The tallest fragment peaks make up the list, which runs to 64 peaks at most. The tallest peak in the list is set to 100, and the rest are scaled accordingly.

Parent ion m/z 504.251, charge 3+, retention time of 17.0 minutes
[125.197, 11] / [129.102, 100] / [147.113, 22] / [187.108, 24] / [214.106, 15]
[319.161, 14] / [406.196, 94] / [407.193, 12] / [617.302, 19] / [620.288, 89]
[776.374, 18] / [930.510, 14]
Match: QFKETTGVDVSGDK
Estimated confidence: fairly high
Formula: C64H103N17O25 | Intensity explained: 83% | Backbone bonds with an ion: 5 of 13 | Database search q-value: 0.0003 | Residues the ladder does not order: Q1-T6, G7-V8, D9-V10, G12-D13
Fragment annotation:
[125.197, 11] unknown / [129.102, 100] y1-H2O / [147.113, 22] y1 / [187.108, 24] internal VS / [214.106, 15] unknown
[319.161, 14] y3 / [406.196, 94] y4 / [407.193, 12] unknown / [617.302, 19] unknown / [620.288, 89] y6
[776.374, 18] y8 / [930.510, 14] unknown

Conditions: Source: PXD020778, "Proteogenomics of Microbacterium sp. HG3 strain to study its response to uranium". The specimen is from Microbacterium sp. Experimental condition: strain: HG3. Digested with trypsin. Recorded on Q Exactive HF.